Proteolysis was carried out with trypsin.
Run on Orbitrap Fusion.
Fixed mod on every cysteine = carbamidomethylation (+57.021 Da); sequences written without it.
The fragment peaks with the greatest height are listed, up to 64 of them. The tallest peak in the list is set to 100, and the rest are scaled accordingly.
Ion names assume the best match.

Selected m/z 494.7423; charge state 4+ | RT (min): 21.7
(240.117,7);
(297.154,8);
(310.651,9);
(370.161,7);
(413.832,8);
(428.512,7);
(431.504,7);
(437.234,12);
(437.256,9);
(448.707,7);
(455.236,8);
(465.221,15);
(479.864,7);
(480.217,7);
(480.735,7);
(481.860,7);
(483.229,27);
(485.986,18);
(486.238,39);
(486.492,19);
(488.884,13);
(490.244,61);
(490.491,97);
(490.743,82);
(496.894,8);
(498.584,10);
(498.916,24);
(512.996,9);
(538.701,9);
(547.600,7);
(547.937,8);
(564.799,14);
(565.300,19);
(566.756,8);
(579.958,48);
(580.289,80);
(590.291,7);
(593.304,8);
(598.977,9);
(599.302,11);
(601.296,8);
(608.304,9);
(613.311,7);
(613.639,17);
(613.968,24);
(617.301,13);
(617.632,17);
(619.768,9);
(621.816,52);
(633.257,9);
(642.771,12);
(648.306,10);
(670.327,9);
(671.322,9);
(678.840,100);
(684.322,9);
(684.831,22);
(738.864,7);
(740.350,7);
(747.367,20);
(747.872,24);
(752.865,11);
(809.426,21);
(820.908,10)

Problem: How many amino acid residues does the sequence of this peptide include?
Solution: Residues: 15.

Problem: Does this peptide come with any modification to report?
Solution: No reportable modification.

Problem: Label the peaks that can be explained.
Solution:
b5²⁺	310.651
y3	437.256
a4	455.236
b4-H2O	465.221
b4	483.229
precursor-H2O⁴⁺	490.244
precursor-NH3⁴⁺	490.491
precursor-NH3⁴⁺ M+1	490.743
y11³⁺	498.584
y12³⁺	547.600
y12³⁺ M+1	547.937
y8²⁺	564.799
y13³⁺	579.958
y13³⁺ M+1	580.289
b14³⁺	601.296
y9-NH3²⁺	613.311
y14³⁺	613.639
y14³⁺ M+1	613.968
y9²⁺	621.816
y10-NH3²⁺	670.327
y10²⁺	678.840
y11-NH3²⁺	738.864
y11²⁺	747.367
y11²⁺ M+1	747.872
y6	809.426
y12²⁺	820.908

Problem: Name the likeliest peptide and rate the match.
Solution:
1. HTPFHNNYRPQFYVR (0.90)

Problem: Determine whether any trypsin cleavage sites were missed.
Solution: No missed sites.